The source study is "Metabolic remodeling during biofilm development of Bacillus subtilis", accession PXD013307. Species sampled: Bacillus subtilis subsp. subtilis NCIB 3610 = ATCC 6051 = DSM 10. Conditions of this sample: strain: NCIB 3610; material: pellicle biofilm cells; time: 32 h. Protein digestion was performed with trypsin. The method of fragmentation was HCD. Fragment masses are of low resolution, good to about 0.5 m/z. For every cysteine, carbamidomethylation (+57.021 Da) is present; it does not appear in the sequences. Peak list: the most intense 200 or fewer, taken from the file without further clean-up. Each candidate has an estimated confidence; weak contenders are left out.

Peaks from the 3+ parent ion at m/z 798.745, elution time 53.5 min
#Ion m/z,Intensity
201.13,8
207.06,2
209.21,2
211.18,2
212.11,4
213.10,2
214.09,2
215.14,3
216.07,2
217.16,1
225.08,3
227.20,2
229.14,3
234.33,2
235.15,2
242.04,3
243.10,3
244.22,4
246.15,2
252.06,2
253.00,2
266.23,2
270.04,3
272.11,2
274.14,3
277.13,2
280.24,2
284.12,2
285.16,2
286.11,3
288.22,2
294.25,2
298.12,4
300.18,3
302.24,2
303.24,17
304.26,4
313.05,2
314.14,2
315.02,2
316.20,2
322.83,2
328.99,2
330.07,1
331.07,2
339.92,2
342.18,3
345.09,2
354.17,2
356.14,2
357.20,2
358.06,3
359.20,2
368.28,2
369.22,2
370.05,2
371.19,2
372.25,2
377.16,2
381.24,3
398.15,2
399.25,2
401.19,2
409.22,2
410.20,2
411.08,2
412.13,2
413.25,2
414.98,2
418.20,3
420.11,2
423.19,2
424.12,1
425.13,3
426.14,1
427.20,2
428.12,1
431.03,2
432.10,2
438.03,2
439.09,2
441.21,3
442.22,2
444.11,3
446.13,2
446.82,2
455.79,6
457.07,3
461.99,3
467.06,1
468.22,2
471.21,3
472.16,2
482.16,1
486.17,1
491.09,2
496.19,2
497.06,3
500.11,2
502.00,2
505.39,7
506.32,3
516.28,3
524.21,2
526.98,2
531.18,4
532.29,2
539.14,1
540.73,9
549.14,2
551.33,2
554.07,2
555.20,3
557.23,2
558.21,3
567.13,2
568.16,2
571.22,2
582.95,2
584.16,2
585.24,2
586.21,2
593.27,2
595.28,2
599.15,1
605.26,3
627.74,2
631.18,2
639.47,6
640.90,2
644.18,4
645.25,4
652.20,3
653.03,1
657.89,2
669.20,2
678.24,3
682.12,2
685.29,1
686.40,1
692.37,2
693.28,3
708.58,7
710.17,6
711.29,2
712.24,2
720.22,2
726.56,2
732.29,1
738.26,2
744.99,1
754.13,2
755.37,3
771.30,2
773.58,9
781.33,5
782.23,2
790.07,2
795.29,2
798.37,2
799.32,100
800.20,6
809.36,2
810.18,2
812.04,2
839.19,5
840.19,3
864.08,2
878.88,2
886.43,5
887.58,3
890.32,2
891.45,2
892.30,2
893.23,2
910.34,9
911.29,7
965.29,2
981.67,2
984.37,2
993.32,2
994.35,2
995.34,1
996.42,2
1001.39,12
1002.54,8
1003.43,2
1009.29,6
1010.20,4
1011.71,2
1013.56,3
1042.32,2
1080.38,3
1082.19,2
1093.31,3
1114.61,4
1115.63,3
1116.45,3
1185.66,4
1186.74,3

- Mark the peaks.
  303.24,y2 +KR
418.20,y3 +D
531.18,y4 +L
773.58,y6 +EL
886.43,y7 +L
1001.39,y8 +D
1114.61,y9 +I
1185.66,y10 +A
708.58,y19+++
201.13,b2 +SL
272.11,b3 +A
409.22,b4 +H
524.21,b5 +D
639.47,b6 +D
710.17,b7 +A
839.19,b8 +E
910.34,b9 +A
455.79,b9++
1009.29,b10 +V
505.39,b10++
1080.38,b11 +A
540.73,b11++
640.90,b13++ +EA
532.29,y4 isotope
711.29,b7 isotope
840.19,b8 isotope
887.58,y7 isotope
1002.54,y8 isotope
1010.20,b10 isotope
1115.63,y9 isotope
1186.74,y10 isotope

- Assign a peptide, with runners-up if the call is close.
  SLAHDDAEAVAEAIDLELLDKR (99%)

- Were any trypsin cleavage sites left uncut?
  1 found, after K21.

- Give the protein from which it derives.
  Uncharacterized protein YoyC (yoyC, O68260), residues 19 to 40.

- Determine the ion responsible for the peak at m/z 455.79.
  That's b9++ at m/z 455.79, in other words the first 9 residues (SLAHDDAEA), charge 2+.

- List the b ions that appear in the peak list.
  b2, b3, b4, b5, b6, b7, b8, b9, b10, b11 and b13.